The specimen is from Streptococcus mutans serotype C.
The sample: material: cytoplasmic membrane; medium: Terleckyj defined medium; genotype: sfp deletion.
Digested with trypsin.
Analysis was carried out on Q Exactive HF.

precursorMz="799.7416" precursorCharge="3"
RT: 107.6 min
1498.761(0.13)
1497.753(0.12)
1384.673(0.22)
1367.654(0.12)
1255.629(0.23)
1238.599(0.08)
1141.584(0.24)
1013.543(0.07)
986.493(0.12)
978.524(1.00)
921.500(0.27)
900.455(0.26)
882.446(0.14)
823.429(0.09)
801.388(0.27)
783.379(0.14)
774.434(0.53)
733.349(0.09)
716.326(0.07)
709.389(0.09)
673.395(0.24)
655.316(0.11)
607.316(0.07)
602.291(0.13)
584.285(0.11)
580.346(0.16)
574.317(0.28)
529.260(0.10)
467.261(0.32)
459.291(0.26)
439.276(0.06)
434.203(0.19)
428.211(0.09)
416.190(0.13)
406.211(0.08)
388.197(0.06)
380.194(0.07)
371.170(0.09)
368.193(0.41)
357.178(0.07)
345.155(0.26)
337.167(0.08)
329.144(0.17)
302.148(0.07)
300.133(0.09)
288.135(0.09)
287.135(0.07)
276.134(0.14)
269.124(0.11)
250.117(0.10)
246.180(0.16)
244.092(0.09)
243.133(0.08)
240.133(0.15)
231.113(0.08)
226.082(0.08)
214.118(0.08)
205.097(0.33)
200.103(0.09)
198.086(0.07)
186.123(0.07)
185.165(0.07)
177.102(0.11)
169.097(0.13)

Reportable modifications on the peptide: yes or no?
Nope.

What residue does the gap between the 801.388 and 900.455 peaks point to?
The difference is 99.067, which corresponds to valine (V), residue mass 99.068.

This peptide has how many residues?
The peptide is 23 residues long.

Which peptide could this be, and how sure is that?
FGASAPAAQVIENYGFTVDNVVK
Estimated confidence: near certain

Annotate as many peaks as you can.
169.097 (int. AP) | 177.102 (a2) | 186.123 (int. NV-CO) | 200.103 (int. AQ) | 205.097 (b2) | 214.118 (int. NV) | 226.082 (int. EN-H2O) | 240.133 (int. APA) | 243.133 (int. IE) | 244.092 (int. EN) | 246.180 (y2) | 276.134 (b3) | 287.135 (int. GASA) | 329.144 (int. VDN) | 345.155 (b4-H2O) | 357.178 (int. IEN) | 368.193 (int. PAAQ) | 406.211 (a5) | 416.190 (b5-H2O) | 428.211 (int. VDNV) | 434.203 (b5) | 459.291 (y4) | 467.261 (int. PAAQV) | 574.317 (y5) | 580.346 (int. PAAQVI) | 584.285 (b7-H2O) | 602.291 (b7) | 655.316 (b8-H2O) | 774.434 (y7) | 783.379 (b9-H2O) | 801.388 (b9) | 882.446 (b10-H2O) | 900.455 (b10) | 921.500 (y8) | 978.524 (y9) | 1013.543 (b11) | 1141.584 (y10) | 1255.629 (y11) | 1367.654 (y12-NH3) | 1384.673 (y12) | 1497.753 (y13) | 1498.761 (y13 iso1)